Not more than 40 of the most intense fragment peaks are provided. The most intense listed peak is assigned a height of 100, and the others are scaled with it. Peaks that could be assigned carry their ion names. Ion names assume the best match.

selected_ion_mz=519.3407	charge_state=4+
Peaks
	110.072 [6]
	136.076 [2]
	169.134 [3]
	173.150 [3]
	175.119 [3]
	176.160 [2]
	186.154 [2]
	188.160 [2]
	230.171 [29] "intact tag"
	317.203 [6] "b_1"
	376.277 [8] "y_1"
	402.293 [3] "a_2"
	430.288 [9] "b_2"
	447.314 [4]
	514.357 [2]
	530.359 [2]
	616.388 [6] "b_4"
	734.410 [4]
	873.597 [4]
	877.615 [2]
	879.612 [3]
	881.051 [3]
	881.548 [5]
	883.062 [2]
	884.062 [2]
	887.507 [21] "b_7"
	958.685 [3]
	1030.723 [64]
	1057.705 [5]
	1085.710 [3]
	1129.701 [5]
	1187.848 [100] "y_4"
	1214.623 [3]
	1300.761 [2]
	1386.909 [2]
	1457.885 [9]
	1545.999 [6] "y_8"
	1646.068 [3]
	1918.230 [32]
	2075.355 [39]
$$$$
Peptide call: [TMT6plex]-SIVSVGDPK[TMT6plex]K[TMT6plex]K[TMT6plex]
Match confidence: 0.99
Formula: C83[13C]16H172N18[15N]4O24 | Monoisotopic mass: 2073.3333 Da | Explained intensity: 45% | Bonds covered: 6 of 10 | Residues whose order the peaks leave open: V5-D7, P8-K10

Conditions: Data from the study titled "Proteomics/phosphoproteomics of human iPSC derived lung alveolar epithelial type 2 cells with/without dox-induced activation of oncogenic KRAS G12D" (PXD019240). The biological material was derived from Homo sapiens. Sample conditions: strain: iPSC line with NKX2-1 GFP and SFTPC tdTomato reporters; material: iPSC-derived alveolar epithelial type 2 cells; genotype: doxycycline-inducible KRAS G12D in AAVS1; extract: whole proteome; tmt mix: doxycycline vs vehicle. Cleaved with trypsin. What were the spectra measured on? Q Exactive HF-X. Fragment m/z values are singly charged equivalents where a charge could be assigned, and as recorded otherwise.